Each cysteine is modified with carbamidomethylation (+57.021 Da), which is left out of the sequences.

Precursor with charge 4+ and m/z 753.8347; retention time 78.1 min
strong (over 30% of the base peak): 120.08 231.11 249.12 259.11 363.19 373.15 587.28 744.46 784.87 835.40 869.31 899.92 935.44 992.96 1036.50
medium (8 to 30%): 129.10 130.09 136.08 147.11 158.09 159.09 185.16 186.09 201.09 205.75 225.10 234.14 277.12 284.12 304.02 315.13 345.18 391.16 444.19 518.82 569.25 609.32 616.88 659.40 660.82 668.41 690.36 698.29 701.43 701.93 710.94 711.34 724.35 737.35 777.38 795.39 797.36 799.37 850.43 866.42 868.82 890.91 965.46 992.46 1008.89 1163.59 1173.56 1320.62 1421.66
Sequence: SHCIAEVENDEMPADLPSLAADFVESK plus a potassium ion in place of a proton (+37.956 Da), site not determined (prob. 90%)
Neutral mass: 3011.310 Da
Peaks accounted for: 147.11 (y1), 234.14 (y2), 363.19 (y3), 609.32 (y5), 724.35 (y6), 795.39 (y7), 866.42 (y8), 1163.59 (y11), 225.10 (b2), 569.25 (b5), 698.29 (b6), 797.36 (b7), 868.82 (b15^2), 129.10 (y1-H2O), 130.09 (y1-NH3), 345.18 (y3-H2O), 777.38 (y7-H2O), 1008.89 (b18-NH3^2), 120.08 (imm F), 869.31 (b15^2+i)

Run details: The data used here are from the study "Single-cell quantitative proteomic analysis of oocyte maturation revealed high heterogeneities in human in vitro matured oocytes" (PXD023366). The sample was sourced from Homo sapiens. Conditions of this sample: material: oocyte (single cell); time: germinal vesicle stage; treatment: none (immature). Protease used: trypsin. The fragmentation method was HCD, and the measurements were made on Q Exactive HF.